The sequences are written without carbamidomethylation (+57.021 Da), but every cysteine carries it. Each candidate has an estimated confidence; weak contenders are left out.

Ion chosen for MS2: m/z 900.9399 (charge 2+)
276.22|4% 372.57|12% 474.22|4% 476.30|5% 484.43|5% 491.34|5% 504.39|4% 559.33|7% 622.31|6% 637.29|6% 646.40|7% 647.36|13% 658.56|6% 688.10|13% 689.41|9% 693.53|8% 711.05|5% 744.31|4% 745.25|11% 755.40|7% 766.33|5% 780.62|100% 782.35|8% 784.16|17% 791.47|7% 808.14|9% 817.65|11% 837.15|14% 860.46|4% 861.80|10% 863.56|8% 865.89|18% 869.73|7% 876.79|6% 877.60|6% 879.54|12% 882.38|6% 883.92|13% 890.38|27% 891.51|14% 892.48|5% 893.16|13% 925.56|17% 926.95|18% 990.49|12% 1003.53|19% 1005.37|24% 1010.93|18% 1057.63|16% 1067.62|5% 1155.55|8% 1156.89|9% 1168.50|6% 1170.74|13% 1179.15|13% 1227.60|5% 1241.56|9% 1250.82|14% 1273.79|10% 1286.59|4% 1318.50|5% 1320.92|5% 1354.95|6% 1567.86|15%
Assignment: KLPSGYVMYEANDVSK
Estimated probability: 90%
Elemental formula: C80H125N19O26S | Error: -6.2 ppm | Share of listed intensity explained: 27% | Backbone bonds with an ion: 7 of 15 | Observed mass: 1799.865 Da | Residues whose order the peaks leave open: P3-G5, V7-M8, Y9-E10, A11-V14, S15-K16
Annotated peaks: b_6+ 646.40 | y_7-H2O+ 744.31 | b_7+ or y_7-NH3+ 745.25 | y_14++ 780.62 | y_15++ 837.15 | b_8+ 876.79 | y_8+ 925.56 | y_10+ 1155.55 | b_10+ 1168.50 | y_11+ 1318.50 | b_14+ 1567.86

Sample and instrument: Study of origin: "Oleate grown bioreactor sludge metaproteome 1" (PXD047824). Proteins separated by SDS-PAGE (NuPAGE Bis-Tris), 12 gel fractions per sample, in-gel trypsin digestion; nanoLC (Ultimate 3000) coupled to LTQ-Orbitrap MS/MS. Experimental condition: organism: bioreactor sludge microbial community; material: anaerobic bioreactor sludge; treatment: oleate (C18:1); medium: oleate; extract: SDS-PAGE gel fraction, trypsin digest; method: nanoLC-MS/MS, LTQ-Orbitrap. Cleavage enzyme: trypsin. Acquired with CID fragmentation. MS2 resolution: low (0.5 m/z tolerance).